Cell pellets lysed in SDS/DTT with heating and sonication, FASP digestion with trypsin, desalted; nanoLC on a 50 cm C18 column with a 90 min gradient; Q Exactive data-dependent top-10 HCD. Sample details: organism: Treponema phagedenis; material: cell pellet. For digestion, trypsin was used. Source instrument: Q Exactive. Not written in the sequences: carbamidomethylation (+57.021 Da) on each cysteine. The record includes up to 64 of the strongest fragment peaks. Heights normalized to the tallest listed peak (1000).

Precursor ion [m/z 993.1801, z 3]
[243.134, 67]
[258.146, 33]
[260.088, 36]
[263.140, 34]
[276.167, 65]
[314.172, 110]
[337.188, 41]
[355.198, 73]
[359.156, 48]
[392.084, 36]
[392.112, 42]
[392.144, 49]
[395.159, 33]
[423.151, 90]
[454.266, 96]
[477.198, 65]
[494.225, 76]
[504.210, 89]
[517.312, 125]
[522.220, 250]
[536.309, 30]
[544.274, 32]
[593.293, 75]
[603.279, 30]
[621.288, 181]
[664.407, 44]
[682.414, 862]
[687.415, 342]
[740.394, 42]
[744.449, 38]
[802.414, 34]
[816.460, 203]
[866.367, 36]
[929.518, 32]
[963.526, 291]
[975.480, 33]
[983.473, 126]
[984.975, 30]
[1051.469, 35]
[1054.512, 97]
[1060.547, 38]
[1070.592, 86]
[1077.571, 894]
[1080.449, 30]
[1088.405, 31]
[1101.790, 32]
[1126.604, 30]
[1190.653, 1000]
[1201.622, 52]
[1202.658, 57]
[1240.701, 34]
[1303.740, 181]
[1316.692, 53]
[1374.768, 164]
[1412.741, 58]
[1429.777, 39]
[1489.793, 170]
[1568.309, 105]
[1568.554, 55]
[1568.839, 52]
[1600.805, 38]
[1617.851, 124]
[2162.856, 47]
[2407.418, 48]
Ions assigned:
  1190.653 y(10)
  1077.571 y(9)
  687.415 y(6)
  963.526 y(8)
  522.220 b(5)
  816.460 y(7)
  1303.740 y(11)
  621.288 b(6)
  1489.793 y(13)
  1374.768 y(12)
  517.312 y(4)
  1617.851 y(14)
  454.266 int(PVSAV)
  423.151 int(SGDY)
  504.210 b(5)-H2O
  494.225 a(5)
  593.293 a(6)
  355.198 int(PVSA)
  276.167 y(2)
  359.156 b(4)
  1060.547 y(9)-NH3
  260.088 int(SGD)
  263.140 int(YV)
  258.146 int(VSA)
  975.480 b(10)
  603.279 b(6)-H2O
Best hit: VSGDYVPVSAVSQAQDAIINFEGIQITR (0.99)
Modified residues: none
Elemental formula: C131H209N35O44
Calculated mass: 2976.5193 Da
Backbone bonds with an ion: 15 of 27
Stretches of unproven order: V1-D4, P7-A10, V11-A14, G23-I24, Q25-I26, T27-R28